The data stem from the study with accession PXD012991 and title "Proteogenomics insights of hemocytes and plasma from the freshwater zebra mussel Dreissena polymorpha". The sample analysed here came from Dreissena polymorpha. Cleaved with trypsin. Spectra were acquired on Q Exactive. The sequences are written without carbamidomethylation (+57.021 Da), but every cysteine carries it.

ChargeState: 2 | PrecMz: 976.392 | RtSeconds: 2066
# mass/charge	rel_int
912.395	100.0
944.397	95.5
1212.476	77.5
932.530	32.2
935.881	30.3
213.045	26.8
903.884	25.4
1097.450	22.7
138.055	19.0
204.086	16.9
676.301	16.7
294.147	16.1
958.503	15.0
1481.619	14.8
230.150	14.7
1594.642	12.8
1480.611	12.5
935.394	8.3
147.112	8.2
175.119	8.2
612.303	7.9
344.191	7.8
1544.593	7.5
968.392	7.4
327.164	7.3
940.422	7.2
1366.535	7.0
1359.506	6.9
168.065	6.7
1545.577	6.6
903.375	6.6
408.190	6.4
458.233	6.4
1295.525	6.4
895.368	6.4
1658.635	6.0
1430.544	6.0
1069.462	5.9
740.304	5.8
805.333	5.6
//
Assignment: FGEDAERYEDM[Oxidation]ANNM[Oxidation]K
Probability correct: 98%
Alternatives: none found
Theoretical neutral mass: 1950.7724 Da
Cleavages seen: 7 of 15
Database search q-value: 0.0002
Source protein: 14-3-3 domain-containing protein (DPMN_086258, A0A9D3YH81)
Organism: Dreissena polymorpha
Observed mass: 1950.769 Da
Identified fragments:
147.112 y1
230.150 y2-CH4SO
294.147 y2
344.191 y3-CH4SO
408.190 y3
458.233 y4-CH4SO
676.301 y6-CH4SO
740.304 y6
944.397 precursor-CH4SO²⁺
1069.462 a9
1097.450 b9
1212.476 b10
1359.506 b11
1430.544 b12
1544.593 b13
1594.642 b14-CH4SO
1658.635 b14